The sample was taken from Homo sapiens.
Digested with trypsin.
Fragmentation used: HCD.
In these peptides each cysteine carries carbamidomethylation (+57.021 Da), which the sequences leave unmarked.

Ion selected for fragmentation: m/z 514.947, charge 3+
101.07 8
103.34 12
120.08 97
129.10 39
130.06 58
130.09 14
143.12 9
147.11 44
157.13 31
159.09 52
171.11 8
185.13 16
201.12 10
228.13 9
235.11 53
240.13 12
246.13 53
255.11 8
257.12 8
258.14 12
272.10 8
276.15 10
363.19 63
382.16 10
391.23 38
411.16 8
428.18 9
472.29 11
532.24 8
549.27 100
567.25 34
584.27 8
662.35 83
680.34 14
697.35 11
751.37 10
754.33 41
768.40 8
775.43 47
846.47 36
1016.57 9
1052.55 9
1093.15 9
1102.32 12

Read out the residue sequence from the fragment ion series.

With a charge of 3+, the precursor at m/z 514.947 amounts to 1541.819 Da as a neutral molecule.

Starting from water plus a proton (19.018), the y series reads from the C-terminus:
y1 147.11: +128.09 = K
y2 276.15: +129.04 = E
y3 363.19: +87.04 = S
y4 549.27: +186.08 = W
y5 662.35: +113.08 = L/I
y6 775.43: +113.08 = L/I
y7 846.47: +71.04 = A
y9 1016.57: +170.10 = perhaps A + V, or G + L/I (order unknown)
Between the last y ion and the whole peptide (MH+): 526.26 = a gap that this step does not resolve

In the b series, reading runs from the N-terminus and begins at a proton (1.007):
b? 257.12: +256.11 = a gap consistent with Q + Q
b? 428.18: +171.06 = perhaps G + N (order unknown)
b? 584.27: +156.09 = perhaps R, or G + V (order unknown)
b? 697.35: +113.08 = L/I
b? 768.40: +71.05 = A

Given the precursor mass, the b ion at 428.18 and the y ion at 1016.57 break bonds that are 99.08 apart: V
Given the precursor mass, the b ion at 584.27 and the y ion at 1016.57 break bonds that are 57.01 apart: G

From these steps alone: [256.11 Da][171.06 Da]VGLALLWSEK. L stands for leucine or isoleucine, which have the same mass.

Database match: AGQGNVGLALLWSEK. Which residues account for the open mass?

The gap of 256.11 is AGQ, calculated 256.117.
The gap of 171.06 is GN, calculated 171.064.
The peptide's calculated mass is 1541.820 Da.

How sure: 99%
Identified fragments: 147.11 is y1; 276.15 is y2; 363.19 is y3; 549.27 is y4; 662.35 is y5; 775.43 is y6; 846.47 is y7; 1016.57 is y9; 257.12 is b3; 428.18 is b5; 584.27 is b7; 697.35 is b8; 768.40 is b9; 129.10 is y1-18; 130.09 is y1-17; 258.14 is y2-18; 532.24 is y4-17; 411.16 is b5-17; 567.25 is b7-17; 680.34 is b8-17; 751.37 is b9-17; 101.07 is a2; 143.12 is int. GL-28; 157.13 is int. LA-28; 171.11 is int. GL; 185.13 is int. LA; 159.09 is imm W